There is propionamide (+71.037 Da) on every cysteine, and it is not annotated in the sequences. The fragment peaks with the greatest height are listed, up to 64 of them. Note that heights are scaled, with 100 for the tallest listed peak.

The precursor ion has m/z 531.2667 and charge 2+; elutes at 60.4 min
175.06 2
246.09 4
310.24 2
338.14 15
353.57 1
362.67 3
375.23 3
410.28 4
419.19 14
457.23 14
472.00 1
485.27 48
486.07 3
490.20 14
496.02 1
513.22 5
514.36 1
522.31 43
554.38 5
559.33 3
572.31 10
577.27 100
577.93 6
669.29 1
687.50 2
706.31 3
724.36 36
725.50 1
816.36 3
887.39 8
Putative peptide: [Gln->pyro-Glu]-QLLFSDEAR
Match confidence: near certain, 99%
Other possibilities: none found
Monoisotopic mass: 1060.5189 Da
Precursor mass error: -0.1 ppm
Matched intensity: 96%
Bonds covered: 7 of 8
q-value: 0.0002
Order taken from the database: Q1-L2
Annotation:
175.06 2 y1
246.09 4 y2
310.24 2 a3
338.14 15 b3
353.57 1 none
362.67 3 y6++
375.23 3 y3
410.28 4 y7-H2O++
419.19 14 y7++
457.23 14 a4
472.00 1 none
485.27 48 b4
486.07 3 b4 isotope
490.20 14 y4
496.02 1 none
513.22 5 none
514.36 1 none
522.31 43 parent-H2O++
554.38 5 b5-H2O
559.33 3 y5-H2O
572.31 10 b5
577.27 100 y5
577.93 6 none
669.29 1 b6-H2O
687.50 2 b6
706.31 3 y6-H2O
724.36 36 y6
725.50 1 y6 isotope
816.36 3 b7
887.39 8 b8

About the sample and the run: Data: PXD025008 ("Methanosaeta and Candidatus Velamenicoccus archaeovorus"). Sample details: run type: fraction series; organism: Methanosaeta and Candidatus Velamenicoccus archaeovorus (enrichment culture); material: cells; medium: methanogenic medium with limonene as carbon source; extract: 10 000 S pellet (10kS cells); fraction: gel slice 04. Digestion of the proteins employed trypsin. The peptide ions were fragmented by CID; the mass spectrometer was LTQ Orbitrap Velos. Low-resolution MS/MS; allow 0.5 m/z on fragment masses.